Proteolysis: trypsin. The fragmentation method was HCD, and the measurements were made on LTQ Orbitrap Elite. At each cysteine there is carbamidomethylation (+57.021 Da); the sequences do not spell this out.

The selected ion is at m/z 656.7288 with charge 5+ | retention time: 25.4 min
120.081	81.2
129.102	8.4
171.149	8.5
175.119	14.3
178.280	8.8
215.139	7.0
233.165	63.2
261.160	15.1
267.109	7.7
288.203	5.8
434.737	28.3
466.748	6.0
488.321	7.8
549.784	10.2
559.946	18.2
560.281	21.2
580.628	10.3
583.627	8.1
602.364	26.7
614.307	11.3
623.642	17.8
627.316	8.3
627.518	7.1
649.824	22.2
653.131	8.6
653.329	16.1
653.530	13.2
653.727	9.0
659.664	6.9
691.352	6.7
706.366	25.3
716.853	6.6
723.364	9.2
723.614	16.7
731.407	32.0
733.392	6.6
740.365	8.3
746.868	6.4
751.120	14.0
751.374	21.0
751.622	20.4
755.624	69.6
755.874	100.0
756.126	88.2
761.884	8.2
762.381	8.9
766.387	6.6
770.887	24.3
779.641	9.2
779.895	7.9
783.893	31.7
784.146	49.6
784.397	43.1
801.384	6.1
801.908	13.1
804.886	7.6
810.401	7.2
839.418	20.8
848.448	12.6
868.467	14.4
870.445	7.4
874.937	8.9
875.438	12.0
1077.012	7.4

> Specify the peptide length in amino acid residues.
27 residues.

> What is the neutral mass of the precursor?
Take the m/z, subtract 1.00728, multiply what remains by 5, and you get 3278.608 Da.

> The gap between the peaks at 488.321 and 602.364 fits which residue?
The interval measures 114.043 and matches asparagine (N), residue mass 114.043.

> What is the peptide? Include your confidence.
1) FLEERKEELEEVAHELAETEHENTVLR (99%)

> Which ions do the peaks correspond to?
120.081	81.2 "F immonium"
129.102	8.4 "unassigned"
171.149	8.5 "unassigned"
175.119	14.3 "y1"
178.280	8.8 "unassigned"
215.139	7.0 "unassigned"
233.165	63.2 "a2"
261.160	15.1 "b2"
267.109	7.7 "int(HE)"
288.203	5.8 "y2"
434.737	28.3 "y7^2"
466.748	6.0 "b7^2"
488.321	7.8 "y4"
549.784	10.2 "y9^2"
559.946	18.2 "y14^3"
560.281	21.2 "y14^3 M+1"
580.628	10.3 "b14^3"
583.627	8.1 "y15^3"
602.364	26.7 "y5"
614.307	11.3 "y10^2"
623.642	17.8 "b15^3"
627.316	8.3 "y26^5"
627.518	7.1 "y26^5 M+1"
649.824	22.2 "y11^2"
653.131	8.6 "precursor-H2O^5"
653.329	16.1 "precursor-NH3^5"
653.530	13.2 "precursor-NH3^5 M+1"
653.727	9.0 "precursor-NH3^5 M+2"
659.664	6.9 "y17^3"
691.352	6.7 "unassigned"
706.366	25.3 "y12^2"
716.853	6.6 "b11^2"
723.364	9.2 "unassigned"
723.614	16.7 "unassigned"
731.407	32.0 "y6"
733.392	6.6 "unassigned"
740.365	8.3 "unassigned"
746.868	6.4 "unassigned"
751.120	14.0 "unassigned"
751.374	21.0 "unassigned"
751.622	20.4 "unassigned"
755.624	69.6 "unassigned"
755.874	100.0 "unassigned"
756.126	88.2 "unassigned"
761.884	8.2 "y13-H2O^2"
762.381	8.9 "y13-NH3^2"
766.387	6.6 "b12^2"
770.887	24.3 "y13^2"
779.641	9.2 "unassigned"
779.895	7.9 "unassigned"
783.893	31.7 "unassigned"
784.146	49.6 "unassigned"
784.397	43.1 "unassigned"
801.384	6.1 "unassigned"
801.908	13.1 "b13^2"
804.886	7.6 "unassigned"
810.401	7.2 "unassigned"
839.418	20.8 "y14^2"
848.448	12.6 "unassigned"
868.467	14.4 "y7"
870.445	7.4 "b14^2"
874.937	8.9 "y15^2"
875.438	12.0 "y15^2 M+1"
1077.012	7.4 "unassigned"